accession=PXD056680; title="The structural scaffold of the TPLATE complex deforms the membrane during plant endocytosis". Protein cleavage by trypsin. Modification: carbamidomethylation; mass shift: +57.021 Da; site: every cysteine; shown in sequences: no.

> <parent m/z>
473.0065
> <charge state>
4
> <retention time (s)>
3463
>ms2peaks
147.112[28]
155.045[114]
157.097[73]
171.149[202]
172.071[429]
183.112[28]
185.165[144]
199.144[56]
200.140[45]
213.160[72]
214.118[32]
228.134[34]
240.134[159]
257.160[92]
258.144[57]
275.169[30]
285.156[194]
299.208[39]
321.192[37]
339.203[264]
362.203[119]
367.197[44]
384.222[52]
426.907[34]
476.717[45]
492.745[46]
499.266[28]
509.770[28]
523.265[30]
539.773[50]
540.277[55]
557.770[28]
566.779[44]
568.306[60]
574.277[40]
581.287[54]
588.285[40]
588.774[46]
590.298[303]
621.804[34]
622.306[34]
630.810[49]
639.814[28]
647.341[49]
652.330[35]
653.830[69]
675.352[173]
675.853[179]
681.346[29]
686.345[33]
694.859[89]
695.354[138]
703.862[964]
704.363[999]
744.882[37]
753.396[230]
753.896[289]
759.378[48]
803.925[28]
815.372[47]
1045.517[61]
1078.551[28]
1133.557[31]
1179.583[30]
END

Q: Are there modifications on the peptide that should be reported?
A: No.

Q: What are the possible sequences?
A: GNLVVGGITYRPYHSQK
Est. probability: 0.99

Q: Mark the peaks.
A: [(704.363, "y12^2+ iso1"), (703.862, "y12^2+"), (172.071, "b2"), (590.298, "y9^2+"), (753.896, "y13^2+ iso1"), (753.396, "y13^2+"), (171.149, "int. VV-CO"), (285.156, "b3"), (675.853, "y11^2+ iso1"), (675.352, "y11^2+"), (185.165, "int. LV-CO"), (695.354, "y12-NH3^2+"), (362.203, "y3"), (155.045, "b2-NH3"), (257.160, "a3"), (694.859, "y12-H2O^2+"), (157.097, "int. VG"), (213.160, "int. LV"), (258.144, "y2-NH3"), (199.144, "int. VV"), (540.277, "y8^2+ iso1"), (581.287, "y9-H2O^2+"), (384.222, "b4"), (539.773, "y8^2+"), (759.378, "y6"), (200.140, "int. NL-CO"), (367.197, "b4-NH3"), (744.882, "y13-NH3^2+"), (228.134, "int. NL"), (214.118, "int. VGG"), (1179.583, "y9"), (275.169, "y2"), (499.266, "y4"), (147.112, "y1"), (1078.551, "y8")]

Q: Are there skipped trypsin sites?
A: Zero.